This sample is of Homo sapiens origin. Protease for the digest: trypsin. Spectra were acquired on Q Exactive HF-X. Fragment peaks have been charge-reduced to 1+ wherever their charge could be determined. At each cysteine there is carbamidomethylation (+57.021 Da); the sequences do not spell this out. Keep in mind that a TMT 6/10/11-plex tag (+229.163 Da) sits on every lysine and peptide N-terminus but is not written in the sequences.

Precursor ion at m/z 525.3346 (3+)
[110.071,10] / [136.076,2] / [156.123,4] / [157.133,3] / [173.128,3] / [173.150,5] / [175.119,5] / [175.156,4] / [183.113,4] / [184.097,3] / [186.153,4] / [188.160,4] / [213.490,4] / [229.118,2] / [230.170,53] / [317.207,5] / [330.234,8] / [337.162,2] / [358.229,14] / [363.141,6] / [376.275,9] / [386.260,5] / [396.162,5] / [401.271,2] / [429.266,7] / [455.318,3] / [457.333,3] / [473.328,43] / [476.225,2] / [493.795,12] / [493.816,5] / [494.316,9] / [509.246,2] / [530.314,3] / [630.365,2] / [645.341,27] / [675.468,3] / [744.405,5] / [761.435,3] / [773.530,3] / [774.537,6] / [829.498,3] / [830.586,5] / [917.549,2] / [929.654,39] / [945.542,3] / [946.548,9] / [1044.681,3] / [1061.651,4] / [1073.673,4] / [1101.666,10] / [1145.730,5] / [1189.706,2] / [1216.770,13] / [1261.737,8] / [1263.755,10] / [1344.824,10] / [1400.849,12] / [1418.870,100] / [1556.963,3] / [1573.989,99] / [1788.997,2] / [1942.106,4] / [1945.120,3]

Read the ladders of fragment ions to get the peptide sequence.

The uncharged mass of the precursor at m/z 525.3346 (3+) is 1572.982 Da.

For the y series, read from the C-terminus and start from water plus a proton (19.018):
y1 376.275: +357.257 = K(+229.16)
y2 473.328: +97.053 = P
y3 830.586: +357.258 = K(+229.16)
y4 929.654: +99.068 = V
y5 1044.681: +115.027 = D
y6 1145.730: +101.049 = T
y7 1216.770: +71.040 = A
Gap between the last y ion and the whole peptide (MH+): 357.22 = Q with the terminal +229.16

b series | from N-terminus | start H+ (1.007):
b1 358.229: +357.222 = Q with the terminal +229.16
b2 429.266: +71.037 = A
b3 530.314: +101.048 = T
b4 645.341: +115.027 = D
b5 744.405: +99.064 = V
b6 1101.666: +357.261 = K(+229.16)
Gap from the last b ion to MH+ - H2O: 454.31 = tentatively K(+229.16) + P, order unknown

The peptide QATDVKPK is the match, with a theoretical mass of 1572.981 Da.

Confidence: firm
Fragment matches:
ion	m/z
tag ion	230.170
a1	330.234
b1	358.229
y1	376.275
a2	401.271
b2	429.266
y2-H2O	455.318
y2	473.328
b3	530.314
b4	645.341
b5	744.405
y3	830.586
y4	929.654
y5	1044.681
a6	1073.673
b6	1101.666
y6	1145.730
y7	1216.770
parent	1573.989